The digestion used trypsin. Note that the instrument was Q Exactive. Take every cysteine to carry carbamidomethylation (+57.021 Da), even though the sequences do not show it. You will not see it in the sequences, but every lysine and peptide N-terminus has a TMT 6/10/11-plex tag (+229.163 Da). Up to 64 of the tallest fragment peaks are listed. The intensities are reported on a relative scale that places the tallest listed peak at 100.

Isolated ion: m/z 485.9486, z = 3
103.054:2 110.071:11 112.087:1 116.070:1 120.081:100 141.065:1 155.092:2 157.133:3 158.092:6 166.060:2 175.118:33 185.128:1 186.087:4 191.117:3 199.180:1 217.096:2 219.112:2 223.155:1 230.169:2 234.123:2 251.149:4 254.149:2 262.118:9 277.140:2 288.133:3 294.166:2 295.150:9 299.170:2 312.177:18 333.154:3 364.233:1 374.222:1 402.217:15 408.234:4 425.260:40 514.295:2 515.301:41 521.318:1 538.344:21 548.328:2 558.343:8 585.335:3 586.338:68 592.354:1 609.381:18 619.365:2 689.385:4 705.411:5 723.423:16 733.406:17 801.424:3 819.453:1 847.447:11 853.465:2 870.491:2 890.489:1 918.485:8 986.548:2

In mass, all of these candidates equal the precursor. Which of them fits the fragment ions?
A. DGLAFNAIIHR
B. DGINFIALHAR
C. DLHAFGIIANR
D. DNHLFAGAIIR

Chosen: A (DGLAFNAIIHR).

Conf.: 99%
Fragment ions: 175.118 (y1+ +R); 312.177 (y2+ +H); 425.260 (y3+ +I); 538.344 (y4+ +I); 609.381 (y5+ +A); 723.423 (y6+ +N); 870.491 (y7+ +F); 402.217 (b2+ +DG); 515.301 (b3+ +L); 586.338 (b4+ +A); 733.406 (b5+ +F); 847.447 (b6+ +N); 918.485 (b7+ +A); 158.092 (y1-NH3+); 294.166 (y2-H2O+); 295.150 (y2-NH3+); 408.234 (y3-NH3+); 521.318 (y4-NH3+); 592.354 (y5-NH3+); 853.465 (y7-NH3+); 374.222 (a2+); 558.343 (a4+); 705.411 (a5+); 819.453 (a6+); 890.489 (a7+); 157.133 (internal LA-CO); 185.128 (internal LA); 186.087 (internal NA); 191.117 (internal AF-CO); 219.112 (internal AF); 223.155 (internal IH-CO); 234.123 (internal FN-CO); 251.149 (internal IH); 262.118 (internal FN); 299.170 (internal NAI); 333.154 (internal AFN); 364.233 (internal IIH); 110.071 (imm(H)); 112.087 (imm(R-NH3)); 120.081 (imm(F)); 230.169 (intact tag)